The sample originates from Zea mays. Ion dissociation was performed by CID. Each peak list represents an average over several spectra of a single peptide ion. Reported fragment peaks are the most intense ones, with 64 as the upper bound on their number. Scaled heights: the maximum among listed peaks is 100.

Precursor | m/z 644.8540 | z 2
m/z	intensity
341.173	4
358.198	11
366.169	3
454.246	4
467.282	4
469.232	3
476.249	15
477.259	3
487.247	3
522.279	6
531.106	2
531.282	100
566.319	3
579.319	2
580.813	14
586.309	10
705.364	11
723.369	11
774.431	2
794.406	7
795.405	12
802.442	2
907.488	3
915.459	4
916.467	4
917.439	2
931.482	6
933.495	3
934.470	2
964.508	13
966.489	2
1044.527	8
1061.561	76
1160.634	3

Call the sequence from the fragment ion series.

The precursor ion (m/z 644.8540, charge 2+) has a neutral mass of 1287.693 Da.

y-ion ladder, read starting at the C-terminus, from H2O plus a proton (19.018):
y ion 358.198: +339.180 = a gap that this step does not resolve
y ion 487.247: +129.049 = E
y ion 586.309: +99.062 = V
y ion 723.369: +137.060 = H
y ion 794.406: +71.037 = A
y ion 907.488: +113.082 = L/I
y ion 964.508: +57.020 = G
y ion 1061.561: +97.053 = P
y ion 1160.634: +99.073 = V
Subtract the last y ion from the whole peptide (MH+): 128.07 = a gap that fits Q, or A + G (order open)

b fragments, read from the N-terminus, starting with one proton (1.007):
b ion 566.319: +565.312 = a gap that this step does not resolve
b ion 802.442: +236.123 = a gap that fits H + V (order open)
b ion 931.482: +129.040 = E
How far from the last b ion to MH+ minus water? 339.21 = a gap that this step does not resolve

Reading, N- to C-terminus: {128.07}VPGLAHVE{339.180} (unresolved stretches are given as masses). Each L may be isoleucine.

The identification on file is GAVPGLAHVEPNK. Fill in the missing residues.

- GA: calculated 128.059, observed 128.07
- PNK: calculated 339.191, observed 339.180
The peptide's calculated mass is 1287.694 Da.

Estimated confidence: 99%
Annotation: 341.173: y3-NH3; 358.198: y3; 366.169: int(HVE); 454.246: y8^2; 469.232: y4-H2O; 476.249: int(PGLAH); 477.259: int(PGLAH) 13C; 487.247: y4; 522.279: y10-H2O^2; 531.282: y10^2; 566.319: b7; 580.813: y11^2; 586.309: y5; 705.364: y6-H2O; 723.369: y6; 794.406: y7; 802.442: b9; 907.488: y8; 931.482: b10; 964.508: y9; 1044.527: y10-NH3; 1061.561: y10; 1160.634: y11